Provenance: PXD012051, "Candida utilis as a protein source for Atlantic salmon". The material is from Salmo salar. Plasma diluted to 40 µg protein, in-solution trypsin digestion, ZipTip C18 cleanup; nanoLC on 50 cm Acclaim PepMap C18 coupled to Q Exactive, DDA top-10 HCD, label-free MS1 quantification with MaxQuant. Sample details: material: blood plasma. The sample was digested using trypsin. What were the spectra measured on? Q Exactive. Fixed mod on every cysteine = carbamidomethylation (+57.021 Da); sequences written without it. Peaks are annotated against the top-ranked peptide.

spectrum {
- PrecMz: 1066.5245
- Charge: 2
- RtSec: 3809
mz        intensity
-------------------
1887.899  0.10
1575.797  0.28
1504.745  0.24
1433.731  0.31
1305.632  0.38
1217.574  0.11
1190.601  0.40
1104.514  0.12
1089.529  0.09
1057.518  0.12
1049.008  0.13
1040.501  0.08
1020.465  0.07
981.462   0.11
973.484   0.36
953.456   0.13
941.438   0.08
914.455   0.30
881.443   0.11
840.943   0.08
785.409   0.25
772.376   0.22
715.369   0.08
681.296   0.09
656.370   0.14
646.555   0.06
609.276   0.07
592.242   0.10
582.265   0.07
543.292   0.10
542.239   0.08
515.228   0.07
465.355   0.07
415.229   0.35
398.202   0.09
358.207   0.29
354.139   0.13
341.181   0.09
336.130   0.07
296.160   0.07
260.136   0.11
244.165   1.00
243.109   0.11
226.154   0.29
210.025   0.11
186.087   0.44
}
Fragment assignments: y2 at 244.165, y3 at 358.207, y4 at 415.229, y5 at 543.292, y6 at 656.370, y7 at 785.409, y8 at 914.455, y10 at 1190.601, y11 at 1305.632, y12 at 1433.731, y13 at 1504.745, y14 at 1575.797, y18++ at 973.484, y2-H2O at 226.154, y3-NH3 at 341.181, y4-NH3 at 398.202, b4-H2O at 354.139, b8-H2O at 681.296, precursor-H2O++ at 1057.518, internal GQ at 186.087, internal GQG at 243.109
Peptide: GEGQGQAAKDYIEELQGNPK
Reliability: 90%
Modified residues: none
Formula: C90H142N26O34
Error: +7.6 ppm
Protein match: Apolipoprotein A-II (apoa2, A0A1S3N7Q2)
Taxon: Salmo salar
Stretches of unproven order: G1-E2, G3-Q6, Y11-I12, P19-K20